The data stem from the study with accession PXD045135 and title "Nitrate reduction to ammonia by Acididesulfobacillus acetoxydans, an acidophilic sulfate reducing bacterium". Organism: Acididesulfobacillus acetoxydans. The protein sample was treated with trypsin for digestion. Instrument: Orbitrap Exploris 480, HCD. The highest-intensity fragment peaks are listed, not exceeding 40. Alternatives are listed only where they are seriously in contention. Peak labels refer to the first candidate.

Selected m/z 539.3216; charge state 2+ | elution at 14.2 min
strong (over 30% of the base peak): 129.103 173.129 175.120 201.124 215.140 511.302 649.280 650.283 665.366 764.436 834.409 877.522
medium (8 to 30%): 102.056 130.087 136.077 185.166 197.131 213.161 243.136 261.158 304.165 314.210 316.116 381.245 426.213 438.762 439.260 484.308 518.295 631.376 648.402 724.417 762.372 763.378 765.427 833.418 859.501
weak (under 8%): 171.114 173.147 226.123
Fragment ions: 173.129 a2; 877.522 y8; 201.124 b2; 665.366 y6; 129.103 y1-H2O; 764.436 y7; 439.260 y8²⁺; 631.376 b6; 314.210 b3; 130.087 y1-NH3; 185.166 internal-VL-CO; 518.295 y5; 213.161 internal-VL; 859.501 y8-H2O
Shortlist:
1. TVLVFAKGDK | 99%
Mods: none
Molecular formula: C50H84N12O14
Mass error: +5.2 ppm
Cleavages seen: 5 of 9
Source protein: Large ribosomal subunit protein uL1 (rplA, A0A8S0X3I8)